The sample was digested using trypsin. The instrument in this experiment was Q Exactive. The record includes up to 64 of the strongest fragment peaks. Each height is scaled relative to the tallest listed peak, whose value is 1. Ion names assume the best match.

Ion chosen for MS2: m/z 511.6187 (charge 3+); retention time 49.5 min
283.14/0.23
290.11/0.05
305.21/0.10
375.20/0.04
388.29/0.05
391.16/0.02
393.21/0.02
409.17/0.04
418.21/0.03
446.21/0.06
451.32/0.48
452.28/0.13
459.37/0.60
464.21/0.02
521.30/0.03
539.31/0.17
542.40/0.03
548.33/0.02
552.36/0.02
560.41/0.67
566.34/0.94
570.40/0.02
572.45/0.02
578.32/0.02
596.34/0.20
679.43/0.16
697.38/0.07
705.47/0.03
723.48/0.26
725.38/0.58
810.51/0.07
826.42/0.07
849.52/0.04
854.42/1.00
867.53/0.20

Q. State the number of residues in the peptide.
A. 8 residues.

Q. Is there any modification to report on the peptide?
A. Yes. Modification entry: a TMTpro tag on the N-terminus and a TMTpro tag on K8.

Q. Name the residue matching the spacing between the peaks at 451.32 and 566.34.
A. The difference is 115.02, which corresponds to aspartate (D), residue mass 115.03.

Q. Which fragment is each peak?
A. whole tag at 305.21; y1 at 451.32; b1 at 452.28; b2-H2O at 521.30; b2 at 539.31; y2-H2O at 548.33; y2 at 566.34; b3-H2O at 578.32; y3 at 679.43; a4 at 697.38; b4 at 725.38; a5 at 826.42; b5 at 854.42

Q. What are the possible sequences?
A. [TMTpro]-FSGEELDK[TMTpro]
Chance of being right: 99%

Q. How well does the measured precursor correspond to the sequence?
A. By calculation the m/z is 511.6199, which means an error of -2.4 ppm.